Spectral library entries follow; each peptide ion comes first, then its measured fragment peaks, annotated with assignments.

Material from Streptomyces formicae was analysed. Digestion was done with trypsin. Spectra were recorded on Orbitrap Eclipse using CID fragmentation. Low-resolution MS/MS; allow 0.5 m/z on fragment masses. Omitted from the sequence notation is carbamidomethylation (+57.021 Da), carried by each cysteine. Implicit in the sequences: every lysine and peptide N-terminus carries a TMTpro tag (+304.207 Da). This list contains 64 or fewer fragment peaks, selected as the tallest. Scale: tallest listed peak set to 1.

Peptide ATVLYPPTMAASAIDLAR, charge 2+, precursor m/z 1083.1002
- 359.26 <0.02> <y3>
- 376.20 <0.03> <b1>
- 459.21 <0.01>
- 477.31 <0.06> <b2>
- 548.34 <0.02> <a3>
- 558.41 <0.03> <b3-H2O>
- 575.34 <0.01>
- 576.35 <0.12> <b3>
- 577.40 <0.01> <b3 M+1>
- 657.28 <0.01>
- 661.42 <0.02>
- 688.50 <0.02>
- 689.47 <0.27> <b4>
- 690.47 <0.04> <b4 M+1>
- 816.44 <0.01> <y8>
- 824.50 <0.06> <a5>
- 851.55 <0.02>
- 852.03 <0.01>
- 852.49 <0.52> <b5>
- 853.50 <0.09> <b5 M+1>
- 887.44 <0.02> <y9>
- 949.52 <0.01> <b6>
- 1018.50 <0.02>
- 1040.64 <0.01>
- 1041.27 <0.01>
- 1047.10 <0.02>
- 1047.73 <0.02>
- 1048.43 <0.02>
- 1051.32 <0.01>
- 1052.08 <0.01>
- 1057.02 <0.09>
- 1061.02 <0.01>
- 1062.33 <0.01>
- 1064.95 <0.04>
- 1065.57 <0.01>
- 1119.56 <0.01>
- 1216.70 <0.05> <y12>
- 1217.57 <0.02> <y12 M+1>
- 1295.61 <0.02> <y13-H2O>
- 1296.59 <0.01>
- 1313.65 <1.00> <y13>
- 1314.64 <0.31> <y13 M+1>
- 1315.76 <0.03>
- 1476.70 <0.24> <y14>
- 1477.73 <0.10> <y14 M+1>
- 1589.79 <0.16> <y15>
- 1590.78 <0.06> <y15 M+1>
- 1688.90 <0.05> <y16>
- 1689.77 <0.01> <y16 M+1>
- 1789.88 <0.07> <y17>
- 1790.80 <0.03> <y17 M+1>
- 1806.89 <0.02> <b15>
Probability: 99%